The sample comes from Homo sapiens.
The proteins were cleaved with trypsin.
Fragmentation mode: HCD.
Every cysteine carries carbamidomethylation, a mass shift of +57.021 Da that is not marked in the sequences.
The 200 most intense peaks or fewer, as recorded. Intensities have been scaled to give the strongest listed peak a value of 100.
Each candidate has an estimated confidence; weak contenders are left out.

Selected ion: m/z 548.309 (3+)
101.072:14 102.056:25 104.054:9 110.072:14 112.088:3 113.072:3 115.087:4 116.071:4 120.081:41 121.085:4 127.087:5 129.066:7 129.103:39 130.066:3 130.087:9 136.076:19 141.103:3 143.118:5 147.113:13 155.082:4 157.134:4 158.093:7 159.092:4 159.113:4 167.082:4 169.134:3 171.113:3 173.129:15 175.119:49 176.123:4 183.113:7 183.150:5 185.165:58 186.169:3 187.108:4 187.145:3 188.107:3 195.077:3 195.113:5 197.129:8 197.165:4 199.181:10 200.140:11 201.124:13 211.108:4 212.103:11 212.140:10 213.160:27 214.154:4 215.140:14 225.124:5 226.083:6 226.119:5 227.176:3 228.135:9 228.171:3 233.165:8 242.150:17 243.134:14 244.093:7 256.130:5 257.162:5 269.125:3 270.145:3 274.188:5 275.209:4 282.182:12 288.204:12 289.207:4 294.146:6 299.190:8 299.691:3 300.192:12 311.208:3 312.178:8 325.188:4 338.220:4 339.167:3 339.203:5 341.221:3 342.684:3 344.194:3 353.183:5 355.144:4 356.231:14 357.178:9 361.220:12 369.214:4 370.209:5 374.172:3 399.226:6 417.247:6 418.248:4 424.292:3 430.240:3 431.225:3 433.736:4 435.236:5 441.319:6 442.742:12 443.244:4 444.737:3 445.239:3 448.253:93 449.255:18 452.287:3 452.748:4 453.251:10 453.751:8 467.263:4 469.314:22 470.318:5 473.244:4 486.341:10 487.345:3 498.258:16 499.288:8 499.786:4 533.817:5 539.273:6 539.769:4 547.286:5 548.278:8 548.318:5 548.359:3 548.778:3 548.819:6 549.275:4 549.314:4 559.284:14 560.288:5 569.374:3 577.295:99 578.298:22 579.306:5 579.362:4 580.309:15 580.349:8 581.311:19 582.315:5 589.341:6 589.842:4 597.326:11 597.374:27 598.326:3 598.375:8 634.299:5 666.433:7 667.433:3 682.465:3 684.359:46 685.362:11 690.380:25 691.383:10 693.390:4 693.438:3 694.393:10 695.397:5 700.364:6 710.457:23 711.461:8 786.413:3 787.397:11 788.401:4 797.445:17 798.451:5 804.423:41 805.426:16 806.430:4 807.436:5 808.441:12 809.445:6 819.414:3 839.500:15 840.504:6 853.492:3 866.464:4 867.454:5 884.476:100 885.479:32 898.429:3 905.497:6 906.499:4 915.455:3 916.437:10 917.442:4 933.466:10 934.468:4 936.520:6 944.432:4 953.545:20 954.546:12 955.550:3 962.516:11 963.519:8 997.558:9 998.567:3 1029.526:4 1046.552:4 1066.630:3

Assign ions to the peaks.
Imm-Q = 101.072; Imm-E = 102.056; Imm-R-NH3 = 112.088; y1-NH3 = 158.093; y1 = 175.119; y1 isotope = 176.123; b2 = 228.171; y2-NH3 = 257.162; y2 = 274.188; b5^2+ = 299.190; b5^2+ isotope = 299.691; b3-H2O = 338.220; int(LEN-H2O) = 339.167; b3-NH3 = 339.203; int(VQI) = 341.221; y3-NH3 = 344.194; b3 = 356.231; int(LEN) = 357.178; y3 = 361.220; int(QIQ) = 370.209; y4-H2O = 430.240; y4-NH3 = 431.225; a4 = 441.319; y4 = 448.253; y4 isotope = 449.255; b4-NH3 = 452.287; b4 = 469.314; b4 isotope = 470.318; b9^2+ = 533.817; y5-H2O = 559.284; y5-H2O isotope = 560.288; y5 = 577.295; y5 isotope = 578.298; y5 2nd isotope = 579.306; b5-H2O = 579.362; b5-NH3 = 580.349; b5 = 597.374; b5 isotope = 598.375; a6 = 682.465; y6 = 690.380; y6 isotope = 691.383; b6 = 710.457; b6 isotope = 711.461; y7-H2O = 786.413; y7-NH3 = 787.397; y7-NH3 isotope = 788.401; y7 = 804.423; y7 isotope = 805.426; y7 2nd isotope = 806.430; b7 = 839.500; b7 isotope = 840.504; y8-H2O = 915.455; y8-NH3 = 916.437; y8-NH3 isotope = 917.442; y8 = 933.466; y8 isotope = 934.468; b8-NH3 = 936.520; b8 = 953.545; b8 isotope = 954.546; b8 2nd isotope = 955.550; y9-NH3 = 1029.526; y9 = 1046.552; b9 = 1066.630

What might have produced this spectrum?
KVQIQLENLESSVR [very strong]
Looks chimeric with: VLSLSVWHR/2 at m/z 548.82, with b2 = 213.160; b3 = 300.192; y2 = 312.178; y3 = 498.258; y4 = 597.326; y5 = 684.359; y6 = 797.445; y7 = 884.476; y8 = 997.558